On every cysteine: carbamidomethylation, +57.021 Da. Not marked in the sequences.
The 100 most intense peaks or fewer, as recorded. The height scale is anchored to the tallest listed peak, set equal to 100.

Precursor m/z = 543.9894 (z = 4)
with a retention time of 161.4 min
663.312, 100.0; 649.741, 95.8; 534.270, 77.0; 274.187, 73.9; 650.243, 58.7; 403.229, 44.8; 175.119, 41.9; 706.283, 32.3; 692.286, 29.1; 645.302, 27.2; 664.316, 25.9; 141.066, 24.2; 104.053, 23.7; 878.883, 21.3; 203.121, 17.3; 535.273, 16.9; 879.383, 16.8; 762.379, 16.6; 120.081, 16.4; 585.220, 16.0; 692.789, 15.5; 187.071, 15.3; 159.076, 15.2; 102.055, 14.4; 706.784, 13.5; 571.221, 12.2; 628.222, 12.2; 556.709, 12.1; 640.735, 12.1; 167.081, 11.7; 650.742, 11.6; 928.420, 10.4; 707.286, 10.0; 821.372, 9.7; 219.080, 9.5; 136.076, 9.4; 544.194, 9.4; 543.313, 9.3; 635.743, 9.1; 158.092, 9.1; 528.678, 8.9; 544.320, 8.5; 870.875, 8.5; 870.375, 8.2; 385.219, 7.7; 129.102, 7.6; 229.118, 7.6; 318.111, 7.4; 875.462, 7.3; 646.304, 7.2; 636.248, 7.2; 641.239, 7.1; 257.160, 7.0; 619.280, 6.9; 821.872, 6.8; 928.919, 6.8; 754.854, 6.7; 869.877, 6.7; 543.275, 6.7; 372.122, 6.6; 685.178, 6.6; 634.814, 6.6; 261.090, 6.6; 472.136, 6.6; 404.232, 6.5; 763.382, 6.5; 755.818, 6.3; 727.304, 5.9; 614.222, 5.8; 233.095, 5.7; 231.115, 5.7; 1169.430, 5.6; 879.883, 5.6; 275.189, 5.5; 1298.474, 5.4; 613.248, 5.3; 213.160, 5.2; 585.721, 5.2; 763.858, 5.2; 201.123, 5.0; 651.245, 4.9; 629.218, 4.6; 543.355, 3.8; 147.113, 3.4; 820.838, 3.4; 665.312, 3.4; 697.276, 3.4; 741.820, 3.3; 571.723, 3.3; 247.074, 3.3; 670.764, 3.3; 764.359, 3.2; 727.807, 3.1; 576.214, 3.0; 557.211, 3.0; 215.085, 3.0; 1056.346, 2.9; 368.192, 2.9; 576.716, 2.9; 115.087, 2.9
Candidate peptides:
* ADMVDDEELLELVEMEVR plus a calcium ion in place of two protons (+37.947 Da), site not determined - high, 90%
Assignments:
  175.119 y1 +R
  274.187 y2 +V
  403.229 y3 +E
  534.270 y4 +M
  663.312 y5 +E
  762.379 y6 +V
  875.462 y7 +L
  821.372 y13²⁺
  878.883 y14²⁺ +D
  928.420 y15²⁺ +V
  187.071 b2 +AD
  318.111 b3 +M
  685.178 b6 +VDD(ca)
  1056.346 b9 +EEL
  1169.430 b10 +L
  1298.474 b11 +E
  158.092 y1-NH3
  257.160 y2-NH3
  385.219 y3-H2O
  645.302 y5-H2O
  869.877 y14-H2O²⁺
  870.375 y14-NH3²⁺
  159.076 a2
  201.123 int. VE-CO
  203.121 int. MV-CO
  213.160 int. LV
  219.080 int. DM-CO
  229.118 int. VE
  231.115 int. MV
  233.095 int. EM-CO
  247.074 int. DM
  261.090 int. EM
  102.055 immonium E
  104.053 immonium M
  275.189 y2+i
  404.232 y3+i
  535.273 y4+i
  646.304 y5-H2O+i
  664.316 y5+i
  763.382 y6+i
  821.872 y13²⁺+i
  870.875 y14-NH3²⁺+i
  879.383 y14²⁺+i
  879.883 y14²⁺+2i
  928.919 y15²⁺+i

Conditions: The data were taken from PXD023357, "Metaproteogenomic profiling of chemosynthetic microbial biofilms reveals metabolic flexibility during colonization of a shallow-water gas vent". Recorded for this sample: organism: microbial mat metagenome (Epsilon- and Gammaproteobacteria); material: filamentous microbial biofilm; setting: shallow-water marine gas vent, about 3 m depth; extract: total protein, Laemmli buffer and urea, in-gel trypsin digest; method: label-free nanoLC-MS/MS, C18, Q Exactive HF, data-dependent acquisition. Protease: trypsin.